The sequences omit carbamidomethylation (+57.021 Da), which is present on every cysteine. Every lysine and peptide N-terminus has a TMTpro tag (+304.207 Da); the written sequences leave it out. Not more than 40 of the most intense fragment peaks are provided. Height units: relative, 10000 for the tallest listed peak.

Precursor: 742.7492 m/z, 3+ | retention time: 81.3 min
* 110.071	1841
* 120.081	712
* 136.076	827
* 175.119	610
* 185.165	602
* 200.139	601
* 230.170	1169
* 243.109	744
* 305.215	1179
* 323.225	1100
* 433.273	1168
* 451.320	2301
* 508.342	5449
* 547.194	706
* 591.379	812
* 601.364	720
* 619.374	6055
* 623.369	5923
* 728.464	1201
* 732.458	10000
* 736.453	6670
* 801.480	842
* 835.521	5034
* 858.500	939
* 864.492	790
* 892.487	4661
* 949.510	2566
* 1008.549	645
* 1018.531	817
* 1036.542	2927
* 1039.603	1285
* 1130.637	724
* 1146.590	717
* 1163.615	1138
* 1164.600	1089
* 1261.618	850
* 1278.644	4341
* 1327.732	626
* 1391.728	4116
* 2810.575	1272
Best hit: QSVLCGSQNIVLN[+0.9840]GK - high
Modified residues: deamidation on N13; Calculated monoisotopic mass: 2225.2335 Da; Precursor mass error: -3.5 ppm; Explained intensity: 81%; Cleavages seen: 13 of 14; Order not shown by the fragments: S2-V3
Ion assignments: 451.320 is y1, 508.342 is y2, 623.369 is y3, 736.453 is y4, 835.521 is y5, 433.273 is b1, 619.374 is b3, 732.458 is b4, 892.487 is b5, 949.510 is b6, 1036.542 is b7, 1164.600 is b8, 1278.644 is b9, 1391.728 is b10, 601.364 is b3-H2O, 1018.531 is b7-H2O, 1146.590 is b8-H2O, 1261.618 is b9-NH3, 591.379 is a3, 864.492 is a5, 1008.549 is a7, 243.109 is internal-QN, 305.215 is tag ion

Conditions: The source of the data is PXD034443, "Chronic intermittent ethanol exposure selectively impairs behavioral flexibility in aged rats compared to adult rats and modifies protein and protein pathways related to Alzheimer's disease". Sampled organism(s): Rattus norvegicus. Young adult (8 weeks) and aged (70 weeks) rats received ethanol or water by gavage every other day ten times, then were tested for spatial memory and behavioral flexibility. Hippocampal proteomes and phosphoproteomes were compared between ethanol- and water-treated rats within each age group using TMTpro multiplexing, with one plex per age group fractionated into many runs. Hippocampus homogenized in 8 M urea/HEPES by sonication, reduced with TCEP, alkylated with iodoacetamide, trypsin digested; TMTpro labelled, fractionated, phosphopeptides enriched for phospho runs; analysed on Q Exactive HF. Conditions of this sample: material: hippocampus; time: young adult (8 weeks old at start); tmt mix: ethanol gavage and water gavage rats; fraction: 6. The protein sample was treated with trypsin for digestion. MS instrument: Q Exactive HF.